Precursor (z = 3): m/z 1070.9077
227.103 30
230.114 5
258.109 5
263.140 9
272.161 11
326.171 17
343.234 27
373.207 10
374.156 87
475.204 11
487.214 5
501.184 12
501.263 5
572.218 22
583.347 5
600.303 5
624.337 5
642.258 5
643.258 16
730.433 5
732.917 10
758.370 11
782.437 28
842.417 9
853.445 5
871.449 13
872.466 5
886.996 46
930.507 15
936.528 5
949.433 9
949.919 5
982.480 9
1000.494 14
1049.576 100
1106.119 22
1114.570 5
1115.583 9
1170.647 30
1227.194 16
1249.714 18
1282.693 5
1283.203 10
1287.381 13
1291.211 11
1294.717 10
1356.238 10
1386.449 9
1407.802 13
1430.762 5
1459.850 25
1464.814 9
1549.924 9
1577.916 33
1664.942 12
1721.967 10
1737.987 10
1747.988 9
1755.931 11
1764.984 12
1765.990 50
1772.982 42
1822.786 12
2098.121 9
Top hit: SAITQEQIELPEVPSEPLPEKIPENVPVK, confident, 99%
Mods: none
Error: -1.8 ppm
Matched intensity: 53%
From protein: Charged multivesicular body protein 6 (CHMP6, Q96FZ7)
Measured neutral mass: 3209.701 Da
Explained peaks: internal PE 227.103, internal TQ 230.114, internal QE 258.109, b3+ 272.161, internal PEV 326.171, y3+ 343.234, b4+ 373.207, internal TQEQ 487.214, b5+ 501.263, y13++ 730.433, b7+ 758.370, y7+ 782.437, b8-H2O+ 853.445, b8+ 871.449, y16++ 886.996, y17++ 936.528, b9-H2O+ 982.480, b9+ 1000.494, y19++ 1049.576, y20++ 1106.119, y21++ 1170.647, y22++ 1227.194, y11+ 1249.714, y23-NH3++ 1282.693, y23-NH3++ isotope 1283.203, y23++ 1291.211, y13+ 1459.850, y16+ 1772.982, y19+ 2098.121

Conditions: Sample: Homo sapiens. Conditions of this sample: material: lung tissue; clinical group: lung adenocarcinoma tumor; method: nanoLC-MS/MS, Q Exactive Plus, data-dependent, label-free. Fragmentation was carried out by HCD.